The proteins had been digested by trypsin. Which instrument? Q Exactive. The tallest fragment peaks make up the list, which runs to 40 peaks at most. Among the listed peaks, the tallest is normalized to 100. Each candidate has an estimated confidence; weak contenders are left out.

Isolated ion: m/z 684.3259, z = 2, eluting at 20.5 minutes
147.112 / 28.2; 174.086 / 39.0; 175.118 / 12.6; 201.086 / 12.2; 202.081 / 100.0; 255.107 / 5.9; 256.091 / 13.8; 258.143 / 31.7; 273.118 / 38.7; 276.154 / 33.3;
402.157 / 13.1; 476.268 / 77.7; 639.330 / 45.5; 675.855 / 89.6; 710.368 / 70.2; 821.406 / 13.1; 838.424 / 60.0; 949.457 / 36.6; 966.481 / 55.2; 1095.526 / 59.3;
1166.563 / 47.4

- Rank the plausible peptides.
  NSAEQQAYSIEK, probability 0.99

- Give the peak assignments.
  {"147.112": "y1", "276.154": "y2", "476.268": "y4", "639.330": "y5", "710.368": "y6", "838.424": "y7", "966.481": "y8", "1095.526": "y9", "1166.563": "y10", "202.081": "b2", "273.118": "b3", "402.157": "b4", "258.143": "y2-H2O", "821.406": "y7-NH3", "949.457": "y8-NH3", "255.107": "b3-H2O", "256.091": "b3-NH3", "174.086": "a2", "201.086": "internal AE"}

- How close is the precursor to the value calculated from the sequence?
  Theoretical m/z = 684.3255, thus error = +0.6 ppm.

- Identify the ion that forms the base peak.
  m/z 202.081 is labelled b2, which refers to the first 2 residues (NS), charge 1+.

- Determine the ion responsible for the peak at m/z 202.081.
  m/z 202.081 is b2: the first 2 residues (NS), charge 1+.

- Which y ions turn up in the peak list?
  y1, y2, y4, y5, y6, y7, y8, y9 and y10.